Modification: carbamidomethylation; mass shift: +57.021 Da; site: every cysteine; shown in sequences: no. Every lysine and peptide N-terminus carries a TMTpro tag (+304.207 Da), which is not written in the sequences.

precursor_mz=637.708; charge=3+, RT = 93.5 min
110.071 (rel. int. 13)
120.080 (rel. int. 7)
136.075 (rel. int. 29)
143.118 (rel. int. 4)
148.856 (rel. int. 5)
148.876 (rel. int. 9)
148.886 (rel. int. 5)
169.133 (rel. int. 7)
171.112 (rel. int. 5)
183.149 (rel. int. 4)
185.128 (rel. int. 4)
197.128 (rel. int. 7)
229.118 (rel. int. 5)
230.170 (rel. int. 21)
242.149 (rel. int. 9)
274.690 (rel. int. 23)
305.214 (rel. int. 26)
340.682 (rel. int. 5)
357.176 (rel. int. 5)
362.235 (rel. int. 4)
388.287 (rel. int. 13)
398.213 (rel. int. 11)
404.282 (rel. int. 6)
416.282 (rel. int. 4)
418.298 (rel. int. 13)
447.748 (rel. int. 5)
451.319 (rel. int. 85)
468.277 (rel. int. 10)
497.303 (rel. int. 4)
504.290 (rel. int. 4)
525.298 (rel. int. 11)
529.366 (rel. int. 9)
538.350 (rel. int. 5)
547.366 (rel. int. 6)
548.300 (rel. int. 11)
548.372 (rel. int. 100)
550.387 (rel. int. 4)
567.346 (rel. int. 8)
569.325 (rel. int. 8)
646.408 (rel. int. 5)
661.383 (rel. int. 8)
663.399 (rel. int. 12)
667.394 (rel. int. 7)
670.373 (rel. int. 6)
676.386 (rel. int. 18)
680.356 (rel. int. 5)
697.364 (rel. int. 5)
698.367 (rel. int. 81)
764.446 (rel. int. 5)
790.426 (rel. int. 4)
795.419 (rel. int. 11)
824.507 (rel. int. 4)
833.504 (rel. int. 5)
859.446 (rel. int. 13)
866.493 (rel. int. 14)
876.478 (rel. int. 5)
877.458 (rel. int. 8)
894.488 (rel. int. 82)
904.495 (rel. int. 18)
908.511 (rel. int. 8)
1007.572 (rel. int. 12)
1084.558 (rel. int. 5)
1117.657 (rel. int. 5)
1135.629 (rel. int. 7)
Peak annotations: y2 (548.372), y1 (451.319), b5 (894.488), b3 (698.367), Y immonium (136.075), whole tag (305.214), y2++ (274.690), a5 (866.493), y3 (663.399), b6 (1007.572), b4 (795.419), b1 (468.277), internal-IAG (242.149), b2 (569.325), internal-PV-CO (169.133), b8 (1135.629), internal-PV (197.128), a3 (670.373), internal-GL (171.112), y5 (833.504), internal-LD (229.118), internal-AGLD (357.176), b5-H2O (876.478), b3-H2O (680.356), internal-GL-CO (143.118), internal-IA (185.128)
Best match: YTEPVIAGLDPK
How sure: very high
Competing matches: none found
Molecular formula: C76[13C]14H145N15[15N]4O25; Backbone bonds with an ion: 11 of 11; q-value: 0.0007; Organism: Mus musculus; Neutral mass: 1910.102 Da; Order not shown by the fragments: none

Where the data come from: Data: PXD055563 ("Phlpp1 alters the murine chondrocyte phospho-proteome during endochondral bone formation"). The analysed material came from Mus musculus. Recorded for this sample: material: chondrocytes; extract: total protein (unenriched); fraction: 04. Protease used: trypsin. Run on Orbitrap Fusion Lumos.